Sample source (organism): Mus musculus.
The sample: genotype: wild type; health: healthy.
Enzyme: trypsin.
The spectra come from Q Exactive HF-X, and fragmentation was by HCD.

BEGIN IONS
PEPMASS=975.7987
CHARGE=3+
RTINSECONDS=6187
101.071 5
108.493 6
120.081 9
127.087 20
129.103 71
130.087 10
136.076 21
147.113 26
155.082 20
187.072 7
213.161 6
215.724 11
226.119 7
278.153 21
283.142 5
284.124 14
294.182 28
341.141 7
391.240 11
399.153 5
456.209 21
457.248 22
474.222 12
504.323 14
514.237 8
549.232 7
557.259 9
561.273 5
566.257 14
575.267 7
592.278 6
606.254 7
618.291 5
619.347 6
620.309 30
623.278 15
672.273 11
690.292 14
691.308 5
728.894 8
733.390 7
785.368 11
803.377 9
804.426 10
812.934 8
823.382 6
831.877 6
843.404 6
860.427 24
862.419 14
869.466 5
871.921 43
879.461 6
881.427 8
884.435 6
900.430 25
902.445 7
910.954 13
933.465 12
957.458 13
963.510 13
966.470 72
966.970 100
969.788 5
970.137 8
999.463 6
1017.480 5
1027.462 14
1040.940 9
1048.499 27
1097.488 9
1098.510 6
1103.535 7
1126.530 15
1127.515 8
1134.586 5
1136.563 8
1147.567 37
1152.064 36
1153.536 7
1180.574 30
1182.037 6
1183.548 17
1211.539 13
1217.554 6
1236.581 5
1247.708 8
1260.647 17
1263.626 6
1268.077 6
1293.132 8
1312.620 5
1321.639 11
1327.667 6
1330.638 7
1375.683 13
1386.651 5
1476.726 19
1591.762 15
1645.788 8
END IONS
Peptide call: GPEGPQGPP[Oxidation]GHVGPP[Oxidation]GPDEC[Carbamidomethyl]EILDIIMK
Chance of being right: 0.65
Measured neutral mass: 2924.374 Da
Interpreted peaks: imm. Q = 101.071, a2 = 127.087, y1-H2O = 129.103, y1-NH3 = 130.087, y1 = 147.113, b2 = 155.082, y2 = 278.153, internal GPQ = 283.142, b3 = 284.124, b4 = 341.141, y3 = 391.240, internal GPDE = 399.153, y4 = 504.323, b11(2+) = 514.237, b6-NH3 = 549.232, b6 = 566.257, b13(2+) = 592.278, b7-NH3 = 606.254, y5 = 619.347, b7 = 623.278, y14(2+) = 823.382, b18(2+) = 831.877, y15(2+) = 871.921, y25(3+) = 881.427, y16(2+) = 900.430, precursor-H2O(3+) = 969.788, precursor-NH3(3+) = 970.137, a11 = 999.463, b11 = 1027.462, b21(2+) = 1040.940, b22(2+) = 1097.488, y20(2+) = 1103.535, b12 = 1126.530, y9 = 1134.586, y21(2+) = 1152.064, y22(2+) = 1180.574, b13 = 1183.548, b24(2+) = 1211.539, y10 = 1263.626, b25(2+) = 1268.077, y24(2+) = 1293.132, y25-H2O(2+) = 1312.620, y25(2+) = 1321.639, y14 = 1645.788